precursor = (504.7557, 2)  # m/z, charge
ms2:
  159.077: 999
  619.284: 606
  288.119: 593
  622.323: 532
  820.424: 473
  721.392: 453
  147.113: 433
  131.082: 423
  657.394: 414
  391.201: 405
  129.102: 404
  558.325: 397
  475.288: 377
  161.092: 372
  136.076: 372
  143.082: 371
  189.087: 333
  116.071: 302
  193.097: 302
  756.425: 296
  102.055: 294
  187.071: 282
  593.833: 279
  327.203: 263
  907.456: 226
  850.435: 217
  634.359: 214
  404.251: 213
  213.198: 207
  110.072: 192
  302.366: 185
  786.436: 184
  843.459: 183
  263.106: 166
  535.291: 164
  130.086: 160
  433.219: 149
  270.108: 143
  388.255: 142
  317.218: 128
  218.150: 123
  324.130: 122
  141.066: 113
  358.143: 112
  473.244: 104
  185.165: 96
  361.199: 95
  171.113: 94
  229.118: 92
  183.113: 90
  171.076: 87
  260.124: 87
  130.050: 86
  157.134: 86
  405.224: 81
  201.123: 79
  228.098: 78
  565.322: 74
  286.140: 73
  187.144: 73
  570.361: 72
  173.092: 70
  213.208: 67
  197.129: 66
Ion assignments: 102.06 imm(E), 129.10 y1-H2O, 130.09 y1-NH3, 131.08 a2, 141.07 b2-H2O, 147.11 y1, 159.08 b2, 260.12 a3, 270.11 b3-H2O, 286.14 GEV internal, 288.12 b3, 317.22 y3, 361.20 y7(2+), 404.25 y4, 475.29 y5, 558.33 y6-CH4SO, 622.32 y6, 657.39 y7-CH4SO, 721.39 y7, 786.44 y8-CH4SO, 843.46 y9-CH4SO, 850.44 y8, 907.46 y9
Top candidate: TGEVM[Oxidation]ASGLK
ID confidence: confident, 99%
Monoisotopic mass: 1007.4957 Da
Bonds covered: 8 of 9
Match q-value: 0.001
Precursor neutral mass: 1007.497 Da
Order taken from the database: G8-L9

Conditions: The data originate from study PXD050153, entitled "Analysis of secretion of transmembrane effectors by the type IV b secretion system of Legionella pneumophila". The material is from Legionella pneumophila. The digesting enzyme was trypsin. Peptides were fragmented with HCD and the spectra were recorded on Q Exactive.